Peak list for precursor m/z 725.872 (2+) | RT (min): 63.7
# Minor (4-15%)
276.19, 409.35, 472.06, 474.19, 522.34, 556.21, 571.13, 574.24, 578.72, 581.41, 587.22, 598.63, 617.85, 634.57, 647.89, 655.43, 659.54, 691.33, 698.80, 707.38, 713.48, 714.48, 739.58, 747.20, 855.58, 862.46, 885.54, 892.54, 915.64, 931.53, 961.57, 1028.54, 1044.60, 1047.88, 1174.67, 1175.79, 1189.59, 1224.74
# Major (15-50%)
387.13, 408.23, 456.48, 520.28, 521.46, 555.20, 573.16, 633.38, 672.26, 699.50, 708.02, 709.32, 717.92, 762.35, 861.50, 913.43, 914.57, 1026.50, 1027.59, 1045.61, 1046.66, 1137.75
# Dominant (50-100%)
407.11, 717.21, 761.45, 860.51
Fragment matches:
m/z 276.19: y2 +TR
m/z 407.11: y3 +M
m/z 520.28: y4 +I
m/z 633.38: y5 +L
m/z 761.45: y6 +Q
m/z 860.51: y7 +V
m/z 1046.66: y9 +SV
m/z 1174.67: y10 +Q
m/z 931.53: b8
m/z 1044.60: b9 +I
m/z 387.13: b3-H2O
m/z 474.19: b4-H2O
m/z 573.16: b5-H2O
m/z 672.26: b6-H2O
m/z 913.43: b8-H2O
m/z 1026.50: b9-H2O
m/z 717.21: precursor-H2O++
m/z 408.23: y3 iso1
m/z 521.46: y4 iso1
m/z 634.57: y5 iso1
m/z 762.35: y6 iso1
m/z 861.50: y7 iso1
m/z 914.57: b8-H2O iso1
Best candidate: EM[Oxidation]QSVVQLIMTR - confident
Explained intensity: 57%; Bond coverage: 8 of 11; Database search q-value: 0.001; Protein match: ESF1 homolog (ESF1, Q9H501); Protein positions: 209-220; Residues the ladder does not order: E1-M2, S4-V5, T11-R12

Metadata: Source species: Homo sapiens. Digestion: trypsin. These are CID spectra acquired on LTQ Orbitrap Velos. Expect fragment mass errors of up to 0.5 m/z.